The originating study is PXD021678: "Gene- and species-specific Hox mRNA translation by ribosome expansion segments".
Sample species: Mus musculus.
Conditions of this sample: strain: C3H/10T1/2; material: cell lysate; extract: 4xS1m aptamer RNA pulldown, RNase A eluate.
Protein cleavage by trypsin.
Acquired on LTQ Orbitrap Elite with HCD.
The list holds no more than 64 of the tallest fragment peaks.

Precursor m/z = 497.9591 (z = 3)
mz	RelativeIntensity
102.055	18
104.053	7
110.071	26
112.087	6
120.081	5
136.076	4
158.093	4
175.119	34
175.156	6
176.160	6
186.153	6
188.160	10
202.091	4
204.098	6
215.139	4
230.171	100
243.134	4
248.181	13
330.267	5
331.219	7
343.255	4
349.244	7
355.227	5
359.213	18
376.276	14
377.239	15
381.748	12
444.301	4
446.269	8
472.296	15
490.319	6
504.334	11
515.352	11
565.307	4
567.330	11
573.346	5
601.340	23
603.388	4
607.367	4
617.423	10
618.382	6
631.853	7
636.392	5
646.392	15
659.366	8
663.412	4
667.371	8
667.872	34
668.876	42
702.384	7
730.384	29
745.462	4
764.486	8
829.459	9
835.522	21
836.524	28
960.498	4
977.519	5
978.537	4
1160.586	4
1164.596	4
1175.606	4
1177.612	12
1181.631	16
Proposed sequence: (tmt)-ELEEVMK(tmt)R
Confidence: 0.99
Could also be: none
Modified residues: a TMT 6/10/11-plex tag on the N-terminus and a TMT 6/10/11-plex tag on K7 | Theoretical neutral mass: 1490.8532 Da | Intensity explained: 48% | Backbone bonds with an ion: 7 of 7 | From protein: Splicing regulatory glutamine/lysine-rich protein 1 (Srek1, Q8BZX4) | Protein positions: 161-168 | Protein's organism: Mus musculus | Precursor neutral mass: 1490.855 Da | Stretches of unproven order: none
Peaks accounted for:
102.06: immonium E
104.05: immonium M
112.09: immonium R-NH3
158.09: y1-NH3
175.12: y1
230.17: tag ion
331.22: a1
359.21: b1
381.75: y4 2+
444.30: a2
446.27: y5 2+
472.30: b2
515.35: y2-NH3
567.33: y7 2+
573.35: a3
601.34: b3
646.39: y3-NH3
659.37: b7 2+
663.41: y3
702.38: a4
730.38: b4
745.46: y4-NH3
829.46: b5
960.50: b6